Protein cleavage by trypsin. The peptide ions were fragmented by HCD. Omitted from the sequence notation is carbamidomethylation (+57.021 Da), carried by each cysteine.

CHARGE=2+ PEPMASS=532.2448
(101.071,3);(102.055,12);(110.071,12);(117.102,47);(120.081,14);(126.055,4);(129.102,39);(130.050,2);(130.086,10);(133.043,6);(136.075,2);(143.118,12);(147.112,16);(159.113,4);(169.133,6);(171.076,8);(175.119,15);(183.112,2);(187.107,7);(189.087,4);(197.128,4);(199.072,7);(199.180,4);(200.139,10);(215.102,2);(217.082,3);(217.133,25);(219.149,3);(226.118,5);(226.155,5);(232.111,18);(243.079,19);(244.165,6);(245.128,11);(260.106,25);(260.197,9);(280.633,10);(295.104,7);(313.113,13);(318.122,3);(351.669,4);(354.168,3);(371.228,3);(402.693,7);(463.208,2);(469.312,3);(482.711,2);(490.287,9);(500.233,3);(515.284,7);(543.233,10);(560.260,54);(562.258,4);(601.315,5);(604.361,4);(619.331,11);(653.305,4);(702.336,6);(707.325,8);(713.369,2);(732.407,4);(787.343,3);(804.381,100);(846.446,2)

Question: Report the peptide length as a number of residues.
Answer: A total of 8 residues.

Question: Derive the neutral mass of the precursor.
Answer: From (m/z − 1.00728) × 2 we get 1062.475 Da.

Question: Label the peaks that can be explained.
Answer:
y1 +R: 175.119
y3 +QC: 463.208
y4 +P: 560.260
y4^2+: 280.633
y5 +F: 707.325
y5^2+: 354.168
y6 +P: 804.381
y6^2+: 402.693
y7^2+ +C: 482.711
b2 +VC: 260.106
y2-NH3: 318.122
y4-NH3: 543.233
a2: 232.111
int PF-CO: 217.133
int PQ: 226.118
int PF: 245.128
immonium Q: 101.071
immonium F: 120.081
immonium C(cam): 133.043

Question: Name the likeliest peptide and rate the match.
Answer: VCPFPQCR (99%)